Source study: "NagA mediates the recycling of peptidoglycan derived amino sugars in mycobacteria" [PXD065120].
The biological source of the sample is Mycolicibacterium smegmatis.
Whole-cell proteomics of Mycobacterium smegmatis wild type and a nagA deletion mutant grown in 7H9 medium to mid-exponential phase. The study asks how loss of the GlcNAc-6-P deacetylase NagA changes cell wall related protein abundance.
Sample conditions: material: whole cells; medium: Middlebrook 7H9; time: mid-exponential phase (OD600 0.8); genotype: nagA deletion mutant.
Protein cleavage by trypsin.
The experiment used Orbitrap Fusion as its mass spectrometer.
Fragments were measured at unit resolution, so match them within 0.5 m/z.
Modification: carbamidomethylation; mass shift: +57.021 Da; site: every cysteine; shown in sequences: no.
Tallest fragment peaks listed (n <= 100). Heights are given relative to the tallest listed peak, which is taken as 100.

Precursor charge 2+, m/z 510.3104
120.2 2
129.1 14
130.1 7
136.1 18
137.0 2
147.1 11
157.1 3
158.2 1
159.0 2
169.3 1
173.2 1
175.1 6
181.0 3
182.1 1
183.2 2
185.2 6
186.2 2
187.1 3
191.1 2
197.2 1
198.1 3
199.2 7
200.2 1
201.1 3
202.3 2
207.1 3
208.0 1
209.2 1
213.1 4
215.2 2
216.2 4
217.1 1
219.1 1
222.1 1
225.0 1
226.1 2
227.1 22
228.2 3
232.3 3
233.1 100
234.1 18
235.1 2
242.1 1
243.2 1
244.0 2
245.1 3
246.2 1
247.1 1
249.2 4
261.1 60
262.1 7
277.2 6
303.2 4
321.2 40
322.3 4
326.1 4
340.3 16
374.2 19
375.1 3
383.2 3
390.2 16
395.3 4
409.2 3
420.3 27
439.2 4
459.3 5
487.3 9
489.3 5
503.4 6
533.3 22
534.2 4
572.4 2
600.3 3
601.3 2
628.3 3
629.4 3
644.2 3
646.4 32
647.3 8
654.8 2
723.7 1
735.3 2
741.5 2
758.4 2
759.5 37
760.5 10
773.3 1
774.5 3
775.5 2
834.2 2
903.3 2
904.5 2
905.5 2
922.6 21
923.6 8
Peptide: FITSPTLLK
Posterior probability: 90%
Could also be: none
Modifications: none | Theoretical neutral mass: 1018.6063 Da | Explained intensity: 31% | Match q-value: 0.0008 | Residues the ladder does not order: F1-I2, T3-L8
Marked peaks:
m/z 129.1: y1-H2O
m/z 147.1: y1
m/z 233.1: a2
m/z 261.1: b2
m/z 759.5: y7